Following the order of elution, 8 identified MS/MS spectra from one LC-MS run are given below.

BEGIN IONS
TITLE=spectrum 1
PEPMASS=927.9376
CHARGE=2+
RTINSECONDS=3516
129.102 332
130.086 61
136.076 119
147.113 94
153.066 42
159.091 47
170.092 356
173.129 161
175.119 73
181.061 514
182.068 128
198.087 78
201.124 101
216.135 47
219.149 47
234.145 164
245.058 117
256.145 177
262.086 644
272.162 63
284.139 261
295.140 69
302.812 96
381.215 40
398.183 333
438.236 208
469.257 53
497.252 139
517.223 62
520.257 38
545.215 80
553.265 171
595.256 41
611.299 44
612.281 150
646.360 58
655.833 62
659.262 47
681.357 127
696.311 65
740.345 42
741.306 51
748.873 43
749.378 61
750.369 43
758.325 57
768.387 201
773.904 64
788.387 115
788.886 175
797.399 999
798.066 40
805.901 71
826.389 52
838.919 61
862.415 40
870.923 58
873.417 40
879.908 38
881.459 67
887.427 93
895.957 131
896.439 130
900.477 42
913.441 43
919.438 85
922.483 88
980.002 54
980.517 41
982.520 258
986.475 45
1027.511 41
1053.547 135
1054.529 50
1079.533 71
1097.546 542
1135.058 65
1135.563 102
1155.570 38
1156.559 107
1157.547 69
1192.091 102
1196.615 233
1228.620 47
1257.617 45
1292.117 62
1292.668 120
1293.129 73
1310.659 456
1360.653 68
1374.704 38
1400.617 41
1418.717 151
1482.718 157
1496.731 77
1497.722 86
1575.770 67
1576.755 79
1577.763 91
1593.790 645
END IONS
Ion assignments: 147.113 is y1 +K, 234.145 is y2 +S, 381.215 is y3 +F, 438.236 is y4 +G, 553.265 is y5 +D, 681.357 is y6 +K, 768.387 is y7 +S, 982.520 is y9 +TL, 1097.546 is y10 +D, 1196.615 is y11 +V, 1310.659 is y12 +N, 655.833 is y12^2, 1496.731 is y13 +W, 748.873 is y13^2, 1593.790 is y14 +P, 797.399 is y14^2, 870.923 is y15^2 +M[+15.9949], 262.086 is b2 +NM[+15.9949], 545.215 is b4 +PW, 659.262 is b5 +N, 758.325 is b6 +V, 129.102 is y1-18, 130.086 is y1-17, 216.135 is y2-18, 1079.533 is y10-18, 1575.770 is y14-18, 1576.755 is y14-17, 788.387 is y14-18^2, 788.886 is y14-17^2, 838.919 is y15-64^2, 198.087 is b2-64, 245.058 is b2-17, 295.140 is b3-64, 741.306 is b6-17, 1400.617 is b12-17, 517.223 is a4, 173.129 is internal-LS-28, 201.124 is internal-LS, 256.145 is internal-PW-28, 284.139 is internal-PW, 398.183 is internal-PWN, 497.252 is internal-PWNV, 612.281 is internal-PWNVD, 159.091 is imm. W, 749.378 is y13^2 iso1, 1497.722 is y13 iso1, 1577.763 is y14-17 iso1
ID: NM[+15.9949]PWNVDTLSKDGFSK (prob. 99%)
Molecular formula: C81H123N21O27S | Theoretical neutral mass: 1853.8618 Da | Intensity explained: 65%

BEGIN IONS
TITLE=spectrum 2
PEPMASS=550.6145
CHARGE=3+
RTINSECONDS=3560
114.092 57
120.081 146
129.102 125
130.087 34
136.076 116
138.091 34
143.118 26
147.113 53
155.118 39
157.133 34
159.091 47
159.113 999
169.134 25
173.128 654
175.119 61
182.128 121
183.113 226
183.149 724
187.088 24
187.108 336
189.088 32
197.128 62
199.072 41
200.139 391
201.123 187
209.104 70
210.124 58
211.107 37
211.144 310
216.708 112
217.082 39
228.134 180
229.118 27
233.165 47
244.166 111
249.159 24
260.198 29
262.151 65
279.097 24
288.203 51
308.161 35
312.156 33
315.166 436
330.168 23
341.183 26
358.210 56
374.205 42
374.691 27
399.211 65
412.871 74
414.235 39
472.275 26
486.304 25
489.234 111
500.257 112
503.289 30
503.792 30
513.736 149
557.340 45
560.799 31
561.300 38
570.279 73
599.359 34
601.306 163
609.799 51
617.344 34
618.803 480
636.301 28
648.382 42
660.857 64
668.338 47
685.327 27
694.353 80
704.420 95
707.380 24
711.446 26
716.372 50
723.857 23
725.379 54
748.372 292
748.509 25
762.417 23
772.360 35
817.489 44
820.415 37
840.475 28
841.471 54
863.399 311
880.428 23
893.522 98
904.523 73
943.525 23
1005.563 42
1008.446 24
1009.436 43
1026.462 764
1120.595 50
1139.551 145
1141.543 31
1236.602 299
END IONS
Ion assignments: 175.119 is y1 +R, 262.151 is y2 +S, 399.211 is y3 +H, 500.257 is y4 +T, 601.306 is y5 +T, 748.372 is y6 +F, 374.691 is y6^2, 863.399 is y7 +D, 1026.462 is y8 +Y, 513.736 is y8^2, 1139.551 is y9 +I, 570.279 is y9^2, 1236.602 is y10 +P, 618.803 is y10^2, 668.338 is y11^2 +V, 187.108 is b2 +SV, 315.166 is b3 +Q, 414.235 is b4 +V, 1008.446 is y8-18, 1009.436 is y8-17, 609.799 is y10-18^2, 723.857 is y12-17^2, 159.113 is a2, 169.134 is internal-VP-28, 183.149 is internal-PI-28, 197.128 is internal-VP, 200.139 is internal-VQ-28, 211.144 is internal-PI, 228.134 is internal-VQ, 279.097 is internal-YD, 374.205 is internal-PIY, 489.234 is internal-PIYD, 636.301 is internal-PIYDF, 120.081 is imm. F, 136.076 is imm. Y
ID: SVQVPIYDFTTHSR (prob. 99%)
Molecular formula: C74H112N20O23 | Theoretical neutral mass: 1648.8209 Da | Intensity explained: 65%
Probably mixed in: SLESLDTSLFAKNPK, 3+, precursor 550.63. Ions: 147.113 is y1, 201.123 is b2, 244.166 is y2, 330.168 is b3, 358.210 is y3, 486.304 is y4, 557.340 is y5, 817.489 is y7, 904.523 is y8, 1120.595 is y10

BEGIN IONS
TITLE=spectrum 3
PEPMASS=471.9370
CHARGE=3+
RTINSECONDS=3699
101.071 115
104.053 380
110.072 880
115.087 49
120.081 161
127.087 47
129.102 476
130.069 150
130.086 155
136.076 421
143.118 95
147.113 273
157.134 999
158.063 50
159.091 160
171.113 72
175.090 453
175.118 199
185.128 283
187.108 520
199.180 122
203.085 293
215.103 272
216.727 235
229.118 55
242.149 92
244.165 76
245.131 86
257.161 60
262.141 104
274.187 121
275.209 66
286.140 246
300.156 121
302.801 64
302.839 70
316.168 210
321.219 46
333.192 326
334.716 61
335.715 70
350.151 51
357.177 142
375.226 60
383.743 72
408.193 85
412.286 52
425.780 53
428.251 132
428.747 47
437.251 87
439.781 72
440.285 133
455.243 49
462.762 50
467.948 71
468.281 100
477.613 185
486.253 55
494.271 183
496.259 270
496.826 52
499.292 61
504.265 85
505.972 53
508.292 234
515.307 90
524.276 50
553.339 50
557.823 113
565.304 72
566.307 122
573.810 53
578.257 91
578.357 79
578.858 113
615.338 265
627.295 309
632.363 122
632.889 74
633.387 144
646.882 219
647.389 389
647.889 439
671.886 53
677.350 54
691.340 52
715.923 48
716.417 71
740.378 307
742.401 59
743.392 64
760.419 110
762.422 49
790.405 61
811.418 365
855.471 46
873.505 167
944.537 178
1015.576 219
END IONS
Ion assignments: 147.113 is y1 +K, 262.141 is y2 +D, 375.226 is y3 +L, 504.265 is y4 +E, 632.363 is y5 +K, 760.419 is y6 +Q, 873.505 is y7 +L, 437.251 is y7^2, 944.537 is y8 +A, 1015.576 is y9 +A, 508.292 is y9^2, 557.823 is y10^2 +V, 615.338 is y11^2 +D, 671.886 is y12^2 +L, 185.128 is b2 +AL, 300.156 is b3 +D, 129.102 is y1-18, 130.086 is y1-17, 486.253 is y4-18, 742.401 is y6-18, 743.392 is y6-17, 428.251 is y7-18^2, 428.747 is y7-17^2, 499.292 is y9-18^2, 157.134 is a2, 242.149 is internal-VAA, 286.140 is internal-DVA, 357.177 is internal-DVAA, 101.071 is imm. Q
ID: ALDVAALQKELDK (prob. 99%)
Molecular formula: C62H108N16O21 | Theoretical neutral mass: 1412.7875 Da | Intensity explained: 32%
Probably mixed in: MAIMYWK, 2+, precursor 471.73. Ions: 203.085 is b2, 316.168 is b3, 333.192 is y2, 496.259 is y3, 627.295 is y4, 740.378 is y5, 811.418 is y6

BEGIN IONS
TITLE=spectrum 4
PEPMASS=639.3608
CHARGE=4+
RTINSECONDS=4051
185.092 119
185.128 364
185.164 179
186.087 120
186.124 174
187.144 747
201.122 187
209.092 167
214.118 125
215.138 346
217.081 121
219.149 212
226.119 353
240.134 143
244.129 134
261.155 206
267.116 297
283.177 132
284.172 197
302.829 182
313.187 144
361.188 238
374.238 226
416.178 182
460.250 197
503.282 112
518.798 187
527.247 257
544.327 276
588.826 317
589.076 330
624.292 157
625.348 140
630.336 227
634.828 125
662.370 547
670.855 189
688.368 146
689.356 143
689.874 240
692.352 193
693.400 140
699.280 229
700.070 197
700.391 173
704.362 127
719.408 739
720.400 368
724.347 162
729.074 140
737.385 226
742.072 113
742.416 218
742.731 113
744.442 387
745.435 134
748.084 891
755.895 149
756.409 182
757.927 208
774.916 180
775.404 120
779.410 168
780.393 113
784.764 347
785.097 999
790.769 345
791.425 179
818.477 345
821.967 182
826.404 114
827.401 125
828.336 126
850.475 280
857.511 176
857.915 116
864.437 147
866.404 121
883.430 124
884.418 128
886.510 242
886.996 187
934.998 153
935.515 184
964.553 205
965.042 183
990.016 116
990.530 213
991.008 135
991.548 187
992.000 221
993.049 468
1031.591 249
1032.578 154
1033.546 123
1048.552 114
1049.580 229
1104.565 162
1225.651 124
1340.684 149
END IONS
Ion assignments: 261.155 is y2 +NK, 374.238 is y3 +L, 503.282 is y4 +E, 693.400 is y12^2, 757.927 is y13^2 +E, 821.967 is y14^2 +K, 886.510 is y15^2 +E, 964.553 is y17^2 +GV, 993.049 is y18^2 +G, 662.370 is y18^3, 1049.580 is y19^2 +L, 700.070 is y19^3, 729.074 is y20^3 +S, 748.084 is y21^3 +G, 790.769 is y22^3 +Q, 185.128 is b2 +AL, 313.187 is b3 +Q, 244.129 is y2-17, 214.118 is internal-GGV
ID: ALQGSLGGVEKELTLRSQALELNK (prob. 99%)
Molecular formula: C110H192N32O37 | Theoretical neutral mass: 2553.4126 Da | Intensity explained: 23%

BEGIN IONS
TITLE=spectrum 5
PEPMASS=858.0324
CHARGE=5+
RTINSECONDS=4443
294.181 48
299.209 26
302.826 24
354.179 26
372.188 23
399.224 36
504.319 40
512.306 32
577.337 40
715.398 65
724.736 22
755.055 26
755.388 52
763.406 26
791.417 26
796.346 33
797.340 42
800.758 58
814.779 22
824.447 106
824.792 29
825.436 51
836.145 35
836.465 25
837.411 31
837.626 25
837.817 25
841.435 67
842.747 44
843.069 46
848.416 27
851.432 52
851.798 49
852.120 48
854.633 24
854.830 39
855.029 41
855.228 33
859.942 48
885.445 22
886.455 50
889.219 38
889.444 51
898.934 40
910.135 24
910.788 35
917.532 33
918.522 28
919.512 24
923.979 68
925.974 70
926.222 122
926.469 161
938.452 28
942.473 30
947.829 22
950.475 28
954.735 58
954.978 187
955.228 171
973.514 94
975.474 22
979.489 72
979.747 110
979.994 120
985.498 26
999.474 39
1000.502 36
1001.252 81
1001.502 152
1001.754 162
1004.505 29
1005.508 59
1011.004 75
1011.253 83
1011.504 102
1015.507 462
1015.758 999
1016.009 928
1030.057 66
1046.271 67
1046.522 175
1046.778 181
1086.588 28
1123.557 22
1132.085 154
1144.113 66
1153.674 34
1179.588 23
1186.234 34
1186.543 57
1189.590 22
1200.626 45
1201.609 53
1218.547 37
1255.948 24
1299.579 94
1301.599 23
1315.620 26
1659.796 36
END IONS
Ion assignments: 294.181 is y2 +FK, 504.319 is y4 +PI, 1153.674 is y10, 577.337 is y10^2, 715.398 is y12^2 +FE, 841.435 is y14^2 +HD, 1132.085 is y19^2, 755.055 is y19^3, 886.455 is y23^3, 910.135 is y24^3 +A, 947.829 is y25^3 +L, 372.188 is b4, 1011.004 is y17-17^2, 354.179 is b4-18, 854.633 is precursor-17^5, 755.388 is y19^3 iso1, 854.830 is precursor-17^5 iso1, 855.029 is precursor-17^5 iso2, 855.228 is precursor-17^5 iso3, 1011.504 is y17-17^2 iso1
ID: NLGSVDFPRTADGDLAGTVHPQLQDHDFEPLRPGEPIFK (prob. 90%)
Molecular formula: C191H289N53O60 | Theoretical neutral mass: 4285.1192 Da | Intensity explained: 13%

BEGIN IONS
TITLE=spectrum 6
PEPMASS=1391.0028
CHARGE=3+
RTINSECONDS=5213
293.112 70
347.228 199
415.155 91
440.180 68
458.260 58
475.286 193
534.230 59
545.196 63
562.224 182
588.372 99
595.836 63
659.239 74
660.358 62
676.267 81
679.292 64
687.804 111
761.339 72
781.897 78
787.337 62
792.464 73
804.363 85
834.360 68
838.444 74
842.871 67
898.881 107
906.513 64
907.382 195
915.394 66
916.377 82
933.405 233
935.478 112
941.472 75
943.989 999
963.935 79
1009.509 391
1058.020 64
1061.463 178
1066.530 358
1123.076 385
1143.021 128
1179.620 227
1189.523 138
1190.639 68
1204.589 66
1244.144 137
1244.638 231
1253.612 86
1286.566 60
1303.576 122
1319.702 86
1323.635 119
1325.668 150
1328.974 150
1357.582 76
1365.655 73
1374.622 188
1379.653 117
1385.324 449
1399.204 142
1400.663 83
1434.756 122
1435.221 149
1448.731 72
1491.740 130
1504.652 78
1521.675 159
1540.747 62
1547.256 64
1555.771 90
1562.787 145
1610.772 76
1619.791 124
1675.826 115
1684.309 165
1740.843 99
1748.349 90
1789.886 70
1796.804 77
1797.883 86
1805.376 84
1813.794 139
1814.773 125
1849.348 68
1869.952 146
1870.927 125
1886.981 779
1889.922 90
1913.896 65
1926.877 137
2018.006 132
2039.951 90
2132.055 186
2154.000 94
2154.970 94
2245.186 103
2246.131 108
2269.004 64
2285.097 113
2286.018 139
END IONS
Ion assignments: 347.228 is y3 +SLK, 475.286 is y4 +Q, 588.372 is y5 +I, 792.464 is y7 +GF, 906.513 is y8 +N, 595.836 is y10^2 +QR, 1319.702 is y11 +E, 660.358 is y11^2, 1448.731 is y12 +E, 1562.787 is y13 +N, 781.897 is y13^2, 838.444 is y14^2 +L, 1886.981 is y16 +PN, 943.989 is y16^2, 2018.006 is y17 +M, 1009.509 is y17^2, 2132.055 is y18 +N, 1066.530 is y18^2, 1123.076 is y19^2 +L, 1179.620 is y20^2 +I, 1244.144 is y21^2 +E, 1325.668 is y22^2 +Y, 1399.204 is y23^2 +F, 1491.740 is y25^2 +NA, 1555.771 is y26^2 +Q, 1619.791 is y27^2 +Q, 1684.309 is y28^2 +E, 1748.349 is y29^2 +K, 1805.376 is y30^2 +N, 1328.974 is y33^3 +NNF, 415.155 is b4, 562.224 is b5 +F, 676.267 is b6 +N, 804.363 is b7 +K, 933.405 is b8 +E, 1061.463 is b9 +Q, 1189.523 is b10 +Q, 1303.576 is b11 +N, 1374.622 is b12 +A, 687.804 is b12^2, 1521.675 is b13 +F, 761.339 is b13^2, 842.871 is b14^2 +Y, 1813.794 is b15 +E, 907.382 is b15^2, 1926.877 is b16 +I, 963.935 is b16^2, 2039.951 is b17 +L, 2154.000 is b18 +N, 1143.021 is b19^2 +M, 458.260 is y4-17, 1869.952 is y16-17, 935.478 is y16-17^2, 1058.020 is y18-17^2, 1547.256 is y26-17^2, 1610.772 is y27-18^2, 1675.826 is y28-17^2, 545.196 is b5-17, 659.239 is b6-17, 787.337 is b7-17, 915.394 is b8-18, 916.377 is b8-17, 1357.582 is b12-17, 679.292 is b12-17^2, 1504.652 is b13-17, 834.360 is b14-17^2, 898.881 is b15-17^2, 534.230 is a5, 1385.324 is precursor-17^3, 293.112 is internal-YE, 440.180 is internal-FYE, 1244.638 is y21^2 iso1
ID: ADNNFNKEQQNAFYEILNMPNLNEEQRNGFIQSLK (prob. 99%)
Molecular formula: C181H276N52O60S | Theoretical neutral mass: 4169.9865 Da | Intensity explained: 81%

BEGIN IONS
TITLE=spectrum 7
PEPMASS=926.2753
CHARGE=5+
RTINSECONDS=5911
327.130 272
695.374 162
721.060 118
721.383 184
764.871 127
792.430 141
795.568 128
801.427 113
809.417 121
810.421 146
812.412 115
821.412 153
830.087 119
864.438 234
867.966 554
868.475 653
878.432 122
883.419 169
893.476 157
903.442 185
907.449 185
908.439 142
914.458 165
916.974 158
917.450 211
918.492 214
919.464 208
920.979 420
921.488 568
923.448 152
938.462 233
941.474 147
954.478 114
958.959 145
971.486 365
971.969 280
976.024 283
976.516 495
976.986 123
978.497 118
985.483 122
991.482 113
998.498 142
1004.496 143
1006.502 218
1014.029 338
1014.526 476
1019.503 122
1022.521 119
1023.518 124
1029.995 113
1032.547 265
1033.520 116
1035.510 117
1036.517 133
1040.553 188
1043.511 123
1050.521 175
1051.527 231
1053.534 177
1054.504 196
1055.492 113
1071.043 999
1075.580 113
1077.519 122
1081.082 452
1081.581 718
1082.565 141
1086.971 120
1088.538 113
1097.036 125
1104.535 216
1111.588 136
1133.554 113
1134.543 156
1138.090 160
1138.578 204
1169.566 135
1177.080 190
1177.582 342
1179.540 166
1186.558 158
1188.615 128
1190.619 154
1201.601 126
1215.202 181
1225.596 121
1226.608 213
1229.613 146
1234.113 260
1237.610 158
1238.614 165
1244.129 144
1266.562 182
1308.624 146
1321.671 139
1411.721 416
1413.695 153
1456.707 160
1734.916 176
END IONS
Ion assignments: 1411.721 is y12, 1734.916 is y15 +PLI, 867.966 is y15^2, 918.492 is y16^2 +T, 976.024 is y17^2 +D, 1032.547 is y18^2 +L, 1081.082 is y19^2 +P, 721.060 is y19^3, 1138.090 is y20^2 +N, 1244.129 is y22^2 +PD, 864.438 is b15^2, 920.979 is b16^2 +L, 1014.029 is b17^2 +W, 1071.043 is b18^2 +N, 1177.080 is b20^2 +PD, 1234.113 is b21^2 +N, 1188.615 is b11-17, 1225.596 is b21-17^2, 327.130 is internal-NPD, 868.475 is y15^2 iso1, 921.488 is b16^2 iso1, 1014.526 is b17^2 iso1, 1081.581 is y19^2 iso1, 1177.582 is b20^2 iso1
ID: AKPGPQDIIERPFYDLWNPDNPLDTPLIGQDAFFLEQTKK (prob. 90%)
Molecular formula: C214H320N52O63 | Theoretical neutral mass: 4626.3435 Da | Intensity explained: 41%

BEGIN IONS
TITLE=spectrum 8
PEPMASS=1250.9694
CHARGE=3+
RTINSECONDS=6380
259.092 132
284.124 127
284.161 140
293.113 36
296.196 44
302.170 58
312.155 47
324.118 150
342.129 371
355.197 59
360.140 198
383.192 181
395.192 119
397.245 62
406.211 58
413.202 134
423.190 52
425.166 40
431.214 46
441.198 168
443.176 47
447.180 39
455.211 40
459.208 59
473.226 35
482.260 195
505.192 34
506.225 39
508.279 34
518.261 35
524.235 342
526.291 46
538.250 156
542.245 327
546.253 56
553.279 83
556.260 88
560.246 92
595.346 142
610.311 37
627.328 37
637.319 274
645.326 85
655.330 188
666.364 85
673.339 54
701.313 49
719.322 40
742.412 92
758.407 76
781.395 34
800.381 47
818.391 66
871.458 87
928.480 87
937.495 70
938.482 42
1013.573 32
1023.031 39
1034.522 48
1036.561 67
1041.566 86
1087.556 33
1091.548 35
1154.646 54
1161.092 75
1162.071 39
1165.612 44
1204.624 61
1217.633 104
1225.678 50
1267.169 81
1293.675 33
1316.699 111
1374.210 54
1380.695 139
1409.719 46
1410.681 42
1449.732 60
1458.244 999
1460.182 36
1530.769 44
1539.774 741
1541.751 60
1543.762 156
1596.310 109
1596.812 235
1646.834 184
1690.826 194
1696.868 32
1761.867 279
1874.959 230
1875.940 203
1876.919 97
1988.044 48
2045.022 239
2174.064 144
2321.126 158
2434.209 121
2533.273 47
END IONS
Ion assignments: 406.211 is y3 +QMK, 553.279 is y4 +F, 666.364 is y5 +L, 781.395 is y6 +D, 937.495 is y7 +R, 1036.561 is y8 +V, 1165.612 is y9 +E, 1293.675 is y10 +Q, 1380.695 is y11 +S, 1543.762 is y12 +Y, 1690.826 is y13 +F, 1761.867 is y14 +A, 1874.959 is y15 +L, 1988.044 is y16 +I, 2045.022 is y17 +G, 1023.031 is y17^2, 2174.064 is y18 +E, 1087.556 is y18^2, 2321.126 is y19 +F, 1161.092 is y19^2, 2434.209 is y20 +L, 1217.633 is y20^2, 2533.273 is y21 +V, 1267.169 is y21^2, 1316.699 is y22^2 +V, 1374.210 is y23^2 +D, 1409.719 is y24^2 +A, 1458.244 is y25^2 +P, 1539.774 is y26^2 +Y, 1596.310 is y27^2 +I, 1646.834 is y28^2 +T, 259.092 is b2 +EE, 360.140 is b3 +T, 459.208 is b4 +V, 560.246 is b5 +T, 673.339 is b6 +I, 1449.732 is y25-17^2, 1530.769 is y26-18^2, 342.129 is b3-18, 441.198 is b4-18, 542.245 is b5-18, 655.330 is b6-18, 818.391 is b7-18, 431.214 is a4, 284.124 is internal-PAD, 284.161 is internal-TVT-18, 302.170 is internal-TVT, 383.192 is internal-PADV, 482.260 is internal-PADVV, 595.346 is internal-PADVVL, 1596.812 is y27^2 iso1
ID: EETVTIYPADVVLFEGILAFYSQEVRDLFQMK (prob. 99%)
Molecular formula: C174H264N38O52S | Theoretical neutral mass: 3749.8903 Da | Intensity explained: 68%

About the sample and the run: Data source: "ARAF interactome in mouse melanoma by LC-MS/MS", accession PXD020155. The sample analysed here came from Mus musculus. Sample details: strain: NRAS-mutated mouse melanoma cells; material: cultured melanoma cells; medium: HAM F-12 with 10% fetal bovine serum; extract: anti-ARAF immunoprecipitation, on-bead tryptic digest. The peptides result from digestion with trypsin. Measured on Q Exactive HF-X (HCD).